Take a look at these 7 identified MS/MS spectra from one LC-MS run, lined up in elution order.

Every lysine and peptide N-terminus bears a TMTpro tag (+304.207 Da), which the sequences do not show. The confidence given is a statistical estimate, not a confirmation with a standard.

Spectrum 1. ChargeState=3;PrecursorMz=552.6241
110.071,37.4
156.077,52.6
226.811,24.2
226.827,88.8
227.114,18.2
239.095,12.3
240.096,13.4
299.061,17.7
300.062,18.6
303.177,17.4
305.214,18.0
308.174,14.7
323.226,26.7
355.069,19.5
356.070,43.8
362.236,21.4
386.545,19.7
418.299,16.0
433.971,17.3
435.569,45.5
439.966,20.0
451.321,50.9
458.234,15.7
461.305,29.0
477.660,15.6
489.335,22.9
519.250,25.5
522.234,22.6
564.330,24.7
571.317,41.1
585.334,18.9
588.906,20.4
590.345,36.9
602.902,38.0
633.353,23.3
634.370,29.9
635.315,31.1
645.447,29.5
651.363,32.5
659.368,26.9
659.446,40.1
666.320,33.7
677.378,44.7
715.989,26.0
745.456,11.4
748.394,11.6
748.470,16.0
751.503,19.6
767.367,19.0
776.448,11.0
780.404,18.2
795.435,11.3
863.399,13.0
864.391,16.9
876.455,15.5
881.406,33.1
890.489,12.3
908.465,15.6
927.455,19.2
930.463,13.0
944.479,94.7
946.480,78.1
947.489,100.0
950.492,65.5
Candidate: GTTSEQIIEM(+15.99)AR
Certainty: highly likely
Precursor mass error: -1.0 ppm
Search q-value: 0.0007
Neutral mass: 1654.850 Da
Stretches of unproven order: E9-R12
Assigned peaks:
522.234,y4
635.315,y5
748.394,y6
876.455,y7
362.236,b1
564.330,b3
651.363,b4
780.404,b5
908.465,b6
458.234,y4-CH4SO
571.317,y5-CH4SO
633.353,b4-H2O
305.214,intact tag

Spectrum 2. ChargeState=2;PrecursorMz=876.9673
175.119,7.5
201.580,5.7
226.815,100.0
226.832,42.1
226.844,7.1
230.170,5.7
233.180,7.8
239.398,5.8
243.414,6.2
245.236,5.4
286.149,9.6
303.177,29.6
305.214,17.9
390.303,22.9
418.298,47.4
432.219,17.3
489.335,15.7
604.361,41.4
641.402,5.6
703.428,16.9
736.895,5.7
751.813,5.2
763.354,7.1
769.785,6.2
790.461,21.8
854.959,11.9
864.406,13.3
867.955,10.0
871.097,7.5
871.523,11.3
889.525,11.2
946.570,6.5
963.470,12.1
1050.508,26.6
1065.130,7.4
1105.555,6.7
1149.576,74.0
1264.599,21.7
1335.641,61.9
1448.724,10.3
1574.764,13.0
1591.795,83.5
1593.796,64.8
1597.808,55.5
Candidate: IADVSVTTTEEQR
Certainty: almost certain
Precursor mass error: -1.5 ppm
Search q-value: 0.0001
Neutral mass: 1751.920 Da
Stretches of unproven order: T8-E10
Assigned peaks:
175.119,y1
303.177,y2
432.219,y3
763.354,y6
864.406,y7
963.470,y8
1050.508,y9
1149.576,y10
1264.599,y11
1335.641,y12
418.298,b1
489.335,b2
604.361,b3
703.428,b4
790.461,b5
889.525,b6
286.149,y2-NH3
871.523,b6-H2O
390.303,a1
867.955,parent-H2O^2
305.214,intact tag

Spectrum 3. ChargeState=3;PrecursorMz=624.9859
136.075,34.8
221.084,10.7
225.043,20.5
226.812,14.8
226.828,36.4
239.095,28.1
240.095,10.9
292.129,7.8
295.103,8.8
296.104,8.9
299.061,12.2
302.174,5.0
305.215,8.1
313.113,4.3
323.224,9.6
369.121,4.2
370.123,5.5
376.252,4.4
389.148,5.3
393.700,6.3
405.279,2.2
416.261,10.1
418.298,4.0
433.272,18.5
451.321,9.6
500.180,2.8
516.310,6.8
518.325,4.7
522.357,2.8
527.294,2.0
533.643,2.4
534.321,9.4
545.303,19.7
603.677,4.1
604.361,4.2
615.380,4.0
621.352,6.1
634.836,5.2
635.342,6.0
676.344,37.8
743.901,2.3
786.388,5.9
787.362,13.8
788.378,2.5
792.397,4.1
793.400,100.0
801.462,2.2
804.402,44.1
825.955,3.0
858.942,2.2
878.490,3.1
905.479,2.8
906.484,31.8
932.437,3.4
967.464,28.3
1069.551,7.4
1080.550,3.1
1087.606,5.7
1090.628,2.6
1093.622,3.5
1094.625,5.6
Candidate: QTSGDLYQMEQIR
Certainty: almost certain
Precursor mass error: -0.7 ppm
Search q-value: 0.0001
Neutral mass: 1871.936 Da
Stretches of unproven order: G4-D5, Q11-R13
Assigned peaks:
416.261,y3
545.303,y4
676.344,y5
804.402,y6
967.464,y7
1080.550,y8
433.272,b1
534.321,b2
621.352,b3
793.400,b5
906.484,b6
1069.551,b7
527.294,y4-H2O
786.388,y6-H2O
393.700,y6-H2O^2
516.310,b2-H2O
405.279,a1
878.490,a6
292.129,internal YQ
389.148,internal QME
136.075,Y immonium
305.215,intact tag

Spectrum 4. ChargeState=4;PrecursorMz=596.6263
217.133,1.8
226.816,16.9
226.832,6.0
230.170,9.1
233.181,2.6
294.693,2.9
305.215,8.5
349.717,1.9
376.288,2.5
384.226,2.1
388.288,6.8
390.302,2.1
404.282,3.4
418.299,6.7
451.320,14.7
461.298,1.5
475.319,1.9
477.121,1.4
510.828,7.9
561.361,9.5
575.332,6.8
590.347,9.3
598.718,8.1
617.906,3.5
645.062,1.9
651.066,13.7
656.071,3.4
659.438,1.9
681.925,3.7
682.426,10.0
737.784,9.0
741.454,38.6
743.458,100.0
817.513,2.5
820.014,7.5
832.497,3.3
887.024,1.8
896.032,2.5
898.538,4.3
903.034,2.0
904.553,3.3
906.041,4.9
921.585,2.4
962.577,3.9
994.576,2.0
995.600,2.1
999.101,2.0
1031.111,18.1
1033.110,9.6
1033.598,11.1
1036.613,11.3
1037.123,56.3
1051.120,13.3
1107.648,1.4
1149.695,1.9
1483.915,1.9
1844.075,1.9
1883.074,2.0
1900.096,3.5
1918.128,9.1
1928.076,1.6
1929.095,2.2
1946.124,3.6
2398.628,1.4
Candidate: LGDKVLEVSNLRK
Certainty: almost certain
Precursor mass error: -0.8 ppm
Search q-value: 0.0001
Neutral mass: 2382.476 Da
Stretches of unproven order: K4-V5, S9-N10, L11-R12
Assigned peaks:
451.320,y1
921.585,y5
461.298,y5^2
510.828,y6^2
1149.695,y7
598.718,y10^3
656.071,y12^3
418.299,b1
475.319,b2
590.347,b3
561.361,b5^2
617.906,b6^2
682.426,b7^2
832.497,b10^2
645.062,b12^3
817.513,y4-NH3
904.553,y5-NH3
390.302,a1
305.215,intact tag

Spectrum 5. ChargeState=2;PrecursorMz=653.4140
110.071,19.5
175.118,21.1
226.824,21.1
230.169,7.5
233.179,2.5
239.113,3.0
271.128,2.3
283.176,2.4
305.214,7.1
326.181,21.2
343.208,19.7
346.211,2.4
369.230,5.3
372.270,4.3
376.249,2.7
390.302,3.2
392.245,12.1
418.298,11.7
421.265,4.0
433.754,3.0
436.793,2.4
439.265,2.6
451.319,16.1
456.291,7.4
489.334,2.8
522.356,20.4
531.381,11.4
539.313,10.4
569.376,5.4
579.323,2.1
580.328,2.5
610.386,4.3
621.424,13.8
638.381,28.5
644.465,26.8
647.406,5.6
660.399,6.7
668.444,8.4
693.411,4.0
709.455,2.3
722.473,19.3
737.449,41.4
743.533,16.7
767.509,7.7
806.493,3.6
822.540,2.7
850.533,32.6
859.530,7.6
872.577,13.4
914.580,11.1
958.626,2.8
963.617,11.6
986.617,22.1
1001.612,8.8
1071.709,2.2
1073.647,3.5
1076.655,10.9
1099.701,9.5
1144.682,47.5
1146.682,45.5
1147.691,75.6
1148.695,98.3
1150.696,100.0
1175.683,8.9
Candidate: SFVVIIPAR
Certainty: almost certain
Precursor mass error: -0.5 ppm
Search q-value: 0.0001
Neutral mass: 1304.813 Da
Stretches of unproven order: P7-A8
Assigned peaks:
175.118,y1
343.208,y3
456.291,y4
569.376,y5
668.444,y6
767.509,y7
914.580,y8
392.245,b1
539.313,b2
638.381,b3
737.449,b4
850.533,b5
963.617,b6
326.181,y3-NH3
439.265,y4-NH3
610.386,a3
709.455,a4
822.540,a5
346.211,internal FVV
305.214,intact tag

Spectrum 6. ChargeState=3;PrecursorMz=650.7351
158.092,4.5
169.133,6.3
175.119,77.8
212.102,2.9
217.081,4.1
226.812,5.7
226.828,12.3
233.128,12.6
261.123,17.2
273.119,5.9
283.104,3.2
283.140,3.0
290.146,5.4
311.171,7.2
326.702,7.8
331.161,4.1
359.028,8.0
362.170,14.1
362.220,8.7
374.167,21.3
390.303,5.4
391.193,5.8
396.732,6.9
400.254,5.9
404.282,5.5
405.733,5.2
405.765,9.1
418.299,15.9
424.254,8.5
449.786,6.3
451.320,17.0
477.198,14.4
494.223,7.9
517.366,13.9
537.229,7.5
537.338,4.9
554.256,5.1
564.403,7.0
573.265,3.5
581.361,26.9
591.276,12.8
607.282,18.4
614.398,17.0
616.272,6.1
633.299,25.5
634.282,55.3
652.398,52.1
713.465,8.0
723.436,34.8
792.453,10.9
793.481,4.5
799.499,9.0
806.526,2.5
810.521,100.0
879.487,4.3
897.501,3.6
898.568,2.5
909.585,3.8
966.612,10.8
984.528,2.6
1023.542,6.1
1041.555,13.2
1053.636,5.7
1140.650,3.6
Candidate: VLPGQVM(+15.99)VELIK
Certainty: highly likely
Precursor mass error: -2.3 ppm
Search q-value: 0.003
Neutral mass: 1949.183 Da
Stretches of unproven order: P3-Q5, M7-V8, E9-L10
Assigned peaks:
451.320,y1
564.403,y2
806.526,y4
404.282,b1
517.366,b2
799.499,b5
898.568,b6
Looks chimeric with: LYAASSSGVPVNLLVR, charge 3, m/z 650.72; its peaks: y1 175.119, b2 581.361, y5 614.398, b3 652.398, y6 713.465, b4 723.436, y7 810.521, b6 897.501, y8 909.585, y9 966.612, b7 984.528, b8 1041.555, y10 1053.636

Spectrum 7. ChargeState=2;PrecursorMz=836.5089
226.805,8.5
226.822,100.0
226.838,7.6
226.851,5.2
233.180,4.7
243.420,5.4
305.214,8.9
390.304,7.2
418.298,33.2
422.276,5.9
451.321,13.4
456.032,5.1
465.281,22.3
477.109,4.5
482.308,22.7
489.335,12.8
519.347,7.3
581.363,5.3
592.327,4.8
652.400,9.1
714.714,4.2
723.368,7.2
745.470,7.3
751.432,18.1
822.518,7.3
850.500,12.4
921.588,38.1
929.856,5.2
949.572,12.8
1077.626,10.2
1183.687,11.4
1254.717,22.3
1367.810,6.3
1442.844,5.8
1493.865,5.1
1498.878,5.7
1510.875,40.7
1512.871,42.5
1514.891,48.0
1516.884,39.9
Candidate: LAFDVVQLPPLR
Certainty: almost certain
Precursor mass error: -0.7 ppm
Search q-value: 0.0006
Neutral mass: 1671.003 Da
Stretches of unproven order: F3-D4, P9-R12
Assigned peaks:
482.308,y4
822.518,y7
921.588,y8
1183.687,y10
1254.717,y11
418.298,b1
489.335,b2
751.432,b4
850.500,b5
949.572,b6
1077.626,b7
465.281,y4-NH3
390.304,a1
305.214,intact tag

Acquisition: Proteolysis: trypsin. The spectra were recorded on Orbitrap Fusion Lumos.